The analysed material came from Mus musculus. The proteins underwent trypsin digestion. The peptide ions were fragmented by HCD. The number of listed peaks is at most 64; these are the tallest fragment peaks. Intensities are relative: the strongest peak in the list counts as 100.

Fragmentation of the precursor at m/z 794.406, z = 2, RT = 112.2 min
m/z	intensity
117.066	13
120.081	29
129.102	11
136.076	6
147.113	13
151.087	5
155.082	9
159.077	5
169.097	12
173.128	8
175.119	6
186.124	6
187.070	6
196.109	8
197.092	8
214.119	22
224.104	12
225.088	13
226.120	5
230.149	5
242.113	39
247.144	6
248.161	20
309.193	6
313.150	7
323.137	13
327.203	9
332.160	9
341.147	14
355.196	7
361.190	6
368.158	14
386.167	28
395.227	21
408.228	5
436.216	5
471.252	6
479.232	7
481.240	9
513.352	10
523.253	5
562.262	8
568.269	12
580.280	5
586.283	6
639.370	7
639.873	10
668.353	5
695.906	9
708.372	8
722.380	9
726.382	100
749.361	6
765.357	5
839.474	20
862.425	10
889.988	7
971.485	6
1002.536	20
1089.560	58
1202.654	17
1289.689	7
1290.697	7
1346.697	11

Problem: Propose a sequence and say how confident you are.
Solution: [+57.0215]-SPGSISYLPSFFTK
Reliability: strong, 85%

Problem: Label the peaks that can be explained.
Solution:
* 147.113 = y1
* 248.161 = y2
* 395.227 = y3
* 726.382 = y6
* 839.474 = y7
* 1002.536 = y8
* 1089.560 = y9
* 1202.654 = y10
* 1289.689 = y11
* 1346.697 = y12
* 722.380 = y13++
* 242.113 = b2
* 386.167 = b4
* 586.283 = b6
* 862.425 = b8
* 129.102 = y1-H2O
* 230.149 = y2-H2O
* 708.372 = y6-H2O
* 224.104 = b2-H2O
* 368.158 = b4-H2O
* 481.240 = b5-H2O
* 568.269 = b6-H2O
* 117.066 = a1
* 214.119 = a2
* 155.082 = internal PG
* 332.160 = internal PSF
* 355.196 = internal PGSI
* 479.232 = internal PSFF
* 580.280 = internal PSFFT
* 120.081 = immonium F
* 136.076 = immonium Y
* 1290.697 = y11 iso1